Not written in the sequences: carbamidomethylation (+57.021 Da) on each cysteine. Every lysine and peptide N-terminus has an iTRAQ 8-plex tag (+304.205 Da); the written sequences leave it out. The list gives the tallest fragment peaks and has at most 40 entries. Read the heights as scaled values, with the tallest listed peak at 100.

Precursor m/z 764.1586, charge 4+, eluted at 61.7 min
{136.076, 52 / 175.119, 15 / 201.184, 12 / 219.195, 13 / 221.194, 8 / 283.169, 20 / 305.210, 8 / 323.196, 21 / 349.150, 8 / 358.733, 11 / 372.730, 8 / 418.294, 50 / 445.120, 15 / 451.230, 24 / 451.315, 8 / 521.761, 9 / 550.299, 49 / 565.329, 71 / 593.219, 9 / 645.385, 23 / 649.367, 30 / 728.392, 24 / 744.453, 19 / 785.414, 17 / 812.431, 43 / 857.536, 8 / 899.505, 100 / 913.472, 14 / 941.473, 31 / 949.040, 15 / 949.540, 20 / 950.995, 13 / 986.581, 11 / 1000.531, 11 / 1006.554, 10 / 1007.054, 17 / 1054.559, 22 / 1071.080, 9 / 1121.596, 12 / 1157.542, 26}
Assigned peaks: 175.12 [y1 +R] | 451.23 [y3 +FE] | 550.30 [y4 +V] | 649.37 [y5 +V] | 812.43 [y6 +Y] | 941.47 [y7 +E] | 1054.56 [y8 +L] | 899.51 [y12++] | 949.04 [y13++ +V] | 1006.55 [y14++ +D] | 1071.08 [y15++ +E] | 418.29 [b1 +L] | 565.33 [b2 +M(+15.99)] | 728.39 [b3 +Y] | 785.41 [b4 +G] | 913.47 [b5 +Q] | 1157.54 [b7 +ED] | 951.00 [b11++] | 1000.53 [b12++ +V] | 1121.60 [b14++ +LE] | 349.15 [internal YGQ] | 645.39 [internal PKD] | 744.45 [internal DVPK] | 857.54 [internal PKDVL] | 986.58 [internal PKDVLE] | 136.08 [imm(Y)] | 305.21 [cleaved tag] | 949.54 [y13++ isotope] | 1007.05 [y14++ isotope]
First choice: LM(+15.99)YGQEDVPKDVLEYVVFER
Chance of being right: 0.99
Alternatives: none close
Elemental formula: C125[13C]14H217N31[15N]2O41S
Precursor mass error: +0.4 ppm
Backbone bonds with an ion: 16 of 19
Protein: Large ribosomal subunit protein mL45 (Mrpl45, A0A8I5ZTB9)
Residues: 219-238

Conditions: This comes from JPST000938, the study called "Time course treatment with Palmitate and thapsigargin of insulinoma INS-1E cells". The specimen is from Rattus rattus. Experimental condition: material: INS-1E insulinoma cells; strain: INS-1E. Enzymatic digestion was performed using trypsin. Acquisition details: instrument LTQ Orbitrap Velos, fragmentation HCD.